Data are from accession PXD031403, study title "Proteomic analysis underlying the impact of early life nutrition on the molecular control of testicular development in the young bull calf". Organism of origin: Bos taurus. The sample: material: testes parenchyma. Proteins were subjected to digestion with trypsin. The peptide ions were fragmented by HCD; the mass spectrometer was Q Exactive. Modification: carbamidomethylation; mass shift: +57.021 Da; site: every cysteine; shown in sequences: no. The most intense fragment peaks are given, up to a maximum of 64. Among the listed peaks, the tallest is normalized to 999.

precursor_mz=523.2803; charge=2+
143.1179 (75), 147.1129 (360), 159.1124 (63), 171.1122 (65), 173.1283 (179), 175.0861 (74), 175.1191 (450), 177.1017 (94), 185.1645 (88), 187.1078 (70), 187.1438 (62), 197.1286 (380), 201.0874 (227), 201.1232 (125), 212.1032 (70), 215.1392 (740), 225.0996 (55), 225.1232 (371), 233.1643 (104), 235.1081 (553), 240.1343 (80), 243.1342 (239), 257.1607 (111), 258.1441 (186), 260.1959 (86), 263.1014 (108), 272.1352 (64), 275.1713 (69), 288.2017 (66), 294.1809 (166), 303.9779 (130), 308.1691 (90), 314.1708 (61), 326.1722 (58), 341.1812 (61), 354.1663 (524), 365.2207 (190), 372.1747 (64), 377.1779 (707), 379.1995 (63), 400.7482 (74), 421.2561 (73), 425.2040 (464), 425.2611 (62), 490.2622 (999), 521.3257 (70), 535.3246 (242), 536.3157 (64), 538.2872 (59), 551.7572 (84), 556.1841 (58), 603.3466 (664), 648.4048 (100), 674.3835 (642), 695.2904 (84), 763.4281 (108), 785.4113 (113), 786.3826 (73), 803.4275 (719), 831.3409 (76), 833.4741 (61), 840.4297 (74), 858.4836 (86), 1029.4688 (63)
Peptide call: ELEALISDR
Confidence: 99%
Chemical formula: C44H76N12O17
Matched intensity: 60%
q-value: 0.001
Taxon: Bos taurus
Neutral mass: 1044.546 Da
Interpreted peaks:
143.1179 75 ?
147.1129 360 ?
159.1124 63 ?
171.1122 65 ?
173.1283 179 int. IS-CO
175.0861 74 ?
175.1191 450 y1
177.1017 94 ?
185.1645 88 ?
187.1078 70 ?
187.1438 62 ?
197.1286 380 ?
201.0874 227 int. EA
201.1232 125 int. IS
212.1032 70 ?
215.1392 740 a2
225.0996 55 ?
225.1232 371 b2-H2O
233.1643 104 ?
235.1081 553 ?
240.1343 80 ?
243.1342 239 b2
257.1607 111 ?
258.1441 186 ?
260.1959 86 ?
263.1014 108 ?
272.1352 64 y2-H2O
275.1713 69 ?
288.2017 66 ?
294.1809 166 ?
303.9779 130 ?
308.1691 90 ?
314.1708 61 int. LEA
326.1722 58 ?
341.1812 61 ?
354.1663 524 b3-H2O
365.2207 190 ?
372.1747 64 b3
377.1779 707 y3
379.1995 63 ?
400.7482 74 ?
421.2561 73 ?
425.2040 464 b4-H2O
425.2611 62 ?
490.2622 999 y4
521.3257 70 ?
535.3246 242 ?
536.3157 64 ?
538.2872 59 b5-H2O
551.7572 84 ?
556.1841 58 ?
603.3466 664 y5
648.4048 100 ?
674.3835 642 y6
695.2904 84 ?
763.4281 108 ?
785.4113 113 y7-H2O
786.3826 73 ?
803.4275 719 y7
831.3409 76 ?
833.4741 61 ?
840.4297 74 ?
858.4836 86 ?
1029.4688 63 ?